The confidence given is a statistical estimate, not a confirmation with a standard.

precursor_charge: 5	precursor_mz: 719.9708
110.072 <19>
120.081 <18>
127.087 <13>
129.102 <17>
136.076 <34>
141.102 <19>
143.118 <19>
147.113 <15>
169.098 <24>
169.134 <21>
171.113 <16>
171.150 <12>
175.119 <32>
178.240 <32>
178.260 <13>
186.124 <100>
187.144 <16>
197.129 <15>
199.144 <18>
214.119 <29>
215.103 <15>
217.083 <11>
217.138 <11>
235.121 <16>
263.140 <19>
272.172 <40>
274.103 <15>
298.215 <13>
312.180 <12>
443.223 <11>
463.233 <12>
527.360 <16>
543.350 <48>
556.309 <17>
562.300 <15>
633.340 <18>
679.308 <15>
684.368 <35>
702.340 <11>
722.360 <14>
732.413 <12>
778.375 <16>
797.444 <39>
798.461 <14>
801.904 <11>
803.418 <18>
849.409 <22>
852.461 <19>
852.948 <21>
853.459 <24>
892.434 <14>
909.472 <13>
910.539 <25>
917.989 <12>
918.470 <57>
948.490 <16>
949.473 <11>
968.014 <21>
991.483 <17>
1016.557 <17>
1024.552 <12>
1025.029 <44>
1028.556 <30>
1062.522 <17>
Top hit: NVTDPHEVVAVGDTINVMVLRPEN[+0.9840]EEGHPVLSK
Match confidence: 0.75
Measured neutral mass: 3594.818 Da
Fragment matches: 110.07: Imm-H, 129.10: y1-H2O+, 147.11: y1+, 186.12: a2+, 214.12: b2+, 274.10: int(GDT), 463.23: int(PHEV), 543.35: y5+, 562.30: int(PHEVV), 633.34: int(PHEVVA), 803.42: y14++, 852.95: y15++, 909.47: y16-H2O++, 918.47: y16++, 968.01: y17++, 991.48: b9+, 1025.03: y18++, 1062.52: b10+

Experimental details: The sample originates from Moorella thermoacetica ATCC 39073. Sample details: strain: ATCC 39073. Enzyme used for proteolysis: trypsin. How were the spectra acquired? On Orbitrap Fusion Lumos, using HCD.